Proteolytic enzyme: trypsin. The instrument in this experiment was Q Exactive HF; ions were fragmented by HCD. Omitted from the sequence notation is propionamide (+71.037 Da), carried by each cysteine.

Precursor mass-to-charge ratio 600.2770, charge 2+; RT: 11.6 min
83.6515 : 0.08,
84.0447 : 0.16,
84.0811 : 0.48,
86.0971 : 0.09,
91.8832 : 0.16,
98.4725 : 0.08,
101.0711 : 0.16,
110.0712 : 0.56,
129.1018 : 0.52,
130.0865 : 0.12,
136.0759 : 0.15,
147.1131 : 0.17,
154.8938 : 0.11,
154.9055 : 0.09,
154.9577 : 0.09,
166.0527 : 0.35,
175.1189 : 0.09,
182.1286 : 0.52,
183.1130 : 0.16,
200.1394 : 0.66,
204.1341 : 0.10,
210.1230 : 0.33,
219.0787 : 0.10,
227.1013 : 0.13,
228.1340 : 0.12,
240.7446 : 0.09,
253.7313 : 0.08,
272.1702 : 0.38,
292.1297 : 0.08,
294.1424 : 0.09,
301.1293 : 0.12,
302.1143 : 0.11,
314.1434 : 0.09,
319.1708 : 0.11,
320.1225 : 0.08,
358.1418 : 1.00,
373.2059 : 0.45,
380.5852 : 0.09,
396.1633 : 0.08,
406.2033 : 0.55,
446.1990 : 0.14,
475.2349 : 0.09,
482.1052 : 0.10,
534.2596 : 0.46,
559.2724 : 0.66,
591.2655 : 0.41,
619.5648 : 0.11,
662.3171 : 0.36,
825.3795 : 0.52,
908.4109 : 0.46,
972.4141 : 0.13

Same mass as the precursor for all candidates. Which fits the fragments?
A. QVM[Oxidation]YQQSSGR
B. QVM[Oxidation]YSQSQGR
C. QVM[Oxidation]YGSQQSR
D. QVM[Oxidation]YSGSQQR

Final answer: A, QVM[Oxidation]YQQSSGR. A count of matched b and y ions gives 8 for A, 5 for B, 5 for C and 5 for D.

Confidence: 99%
Labelled peaks: 358.1418: b3-NH3 | 200.1394: a2 | 406.2033: y4 | 825.3795: y7 | 908.4109: y8-CH4SO | 534.2596: y5 | 591.2655: prec-H2O++ | 662.3171: y6 | 210.1230: b2-H2O | 101.0711: a1 | 84.0447: imm(Q-NH3) | 136.0759: imm(Y) | 972.4141: y8 | 228.1340: b2 | 319.1708: y3 | 175.1189: y1 | 292.1297: internal-YQ